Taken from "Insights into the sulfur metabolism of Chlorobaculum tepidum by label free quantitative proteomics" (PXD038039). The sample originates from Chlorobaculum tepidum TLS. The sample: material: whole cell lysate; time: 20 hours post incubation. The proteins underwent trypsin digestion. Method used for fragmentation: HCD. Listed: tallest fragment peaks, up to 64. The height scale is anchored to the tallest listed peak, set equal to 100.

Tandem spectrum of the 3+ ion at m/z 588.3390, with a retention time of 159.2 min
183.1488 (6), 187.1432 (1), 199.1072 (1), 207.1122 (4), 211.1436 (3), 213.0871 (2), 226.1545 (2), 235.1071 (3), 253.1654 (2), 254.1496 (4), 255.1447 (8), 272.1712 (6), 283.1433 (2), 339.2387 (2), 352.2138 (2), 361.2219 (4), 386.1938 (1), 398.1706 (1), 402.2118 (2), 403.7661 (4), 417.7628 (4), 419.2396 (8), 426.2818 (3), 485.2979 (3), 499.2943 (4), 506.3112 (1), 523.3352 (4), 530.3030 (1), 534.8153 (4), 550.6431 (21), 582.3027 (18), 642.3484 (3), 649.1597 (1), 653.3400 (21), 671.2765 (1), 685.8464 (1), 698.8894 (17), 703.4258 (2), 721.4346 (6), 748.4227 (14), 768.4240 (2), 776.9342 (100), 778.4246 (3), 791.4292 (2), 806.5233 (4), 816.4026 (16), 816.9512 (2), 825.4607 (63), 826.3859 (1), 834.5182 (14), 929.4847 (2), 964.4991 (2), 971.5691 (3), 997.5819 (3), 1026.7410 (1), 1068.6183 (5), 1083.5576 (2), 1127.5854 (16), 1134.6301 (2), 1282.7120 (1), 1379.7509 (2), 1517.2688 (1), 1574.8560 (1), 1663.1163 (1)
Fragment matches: y2 +PR 272.1712, y3 +F 419.2396, y4 +Y 582.3027, y5 +A 653.3400, y6 +Y 816.4026, y7 +I 929.4847, y9 +PT 1127.5854, y10^2+ +R 642.3484, y11^2+ +L 698.8894, y12^2+ +V 748.4227, y13^2+ +G 776.9342, y14^2+ +P 825.4607, y14^3+ 550.6431, b2 +IP 211.1436, b8 834.5182, b8^2+ 417.7628, y2-NH3 255.1447, y3-NH3 402.2118, y4-NH3^2+ 283.1433, y11-NH3 1379.7509, y13-NH3^2+ 768.4240, y14-NH3^2+ 816.9512, a2 183.1488, a8 806.5233, internal PT 199.1072, internal YA-CO 207.1122, internal YA 235.1071, internal PGV 254.1496, internal YAY 398.1706, internal GVLR 426.2818, internal PGVLR 523.3352
Interpretation: IPGVLRPTIYAYFPR [99%]
Modified residues: none; Chemical formula: C86H131N21O19; Matched intensity: 84%; Bonds covered: 12 of 14; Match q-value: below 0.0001